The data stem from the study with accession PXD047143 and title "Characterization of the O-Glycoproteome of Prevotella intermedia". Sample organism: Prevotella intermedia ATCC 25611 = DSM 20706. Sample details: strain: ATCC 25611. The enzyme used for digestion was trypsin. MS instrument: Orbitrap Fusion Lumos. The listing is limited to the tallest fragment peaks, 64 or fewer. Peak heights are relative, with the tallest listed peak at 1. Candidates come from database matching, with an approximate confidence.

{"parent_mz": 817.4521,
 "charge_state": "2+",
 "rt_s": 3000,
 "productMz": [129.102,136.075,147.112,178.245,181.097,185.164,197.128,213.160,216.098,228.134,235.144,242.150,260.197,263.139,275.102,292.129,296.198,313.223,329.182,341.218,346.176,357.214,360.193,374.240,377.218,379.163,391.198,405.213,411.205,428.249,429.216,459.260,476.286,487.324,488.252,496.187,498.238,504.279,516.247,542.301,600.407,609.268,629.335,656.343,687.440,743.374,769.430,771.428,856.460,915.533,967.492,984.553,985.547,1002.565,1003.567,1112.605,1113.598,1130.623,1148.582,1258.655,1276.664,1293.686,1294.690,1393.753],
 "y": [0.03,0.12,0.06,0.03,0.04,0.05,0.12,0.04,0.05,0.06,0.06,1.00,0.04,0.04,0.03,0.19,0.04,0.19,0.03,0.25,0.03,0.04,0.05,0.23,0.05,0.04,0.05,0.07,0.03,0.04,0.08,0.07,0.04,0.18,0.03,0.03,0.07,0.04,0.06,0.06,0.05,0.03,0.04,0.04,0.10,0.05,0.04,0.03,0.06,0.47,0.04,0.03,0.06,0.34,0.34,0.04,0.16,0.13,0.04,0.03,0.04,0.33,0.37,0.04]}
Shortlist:
1. GALVYQSPMSLINIK: uncertain
2. GALVYQSPMSIINIK: uncertain
The I/L forms fit the peaks equally well.
Precursor neutral mass: 1632.890 Da
Peak assignments (best match): {"y1-H2O": 129.102, "immonium Y": 136.075, "y1": 147.112, "LV-CO internal": 185.164, "LV internal": 213.160, "QS internal": 216.098, "IN internal": 228.134, "VY-CO internal": 235.144, "b3": 242.150, "y2": 260.197, "VY internal": 263.139, "YQ internal": 292.129, "a4": 313.223, "b4": 341.218, "y3-NH3": 357.214, "y3": 374.240, "YQS internal": 379.163, "VYQ internal": 391.198, "SLIN internal": 428.249, "PMSL internal": 429.216, "a5": 476.286, "y4": 487.324, "b5": 504.279, "PMSLI internal": 542.301, "y5": 600.407, "PMSLIN internal": 656.343, "y6": 687.440, "y8": 915.533, "y9-H2O": 984.553, "y9-NH3": 985.547, "y9": 1002.565, "y9 isotope": 1003.567, "y10-H2O": 1112.605, "y10-NH3": 1113.598, "y10": 1130.623, "y11-NH3": 1276.664, "y11": 1293.686, "y11 isotope": 1294.690}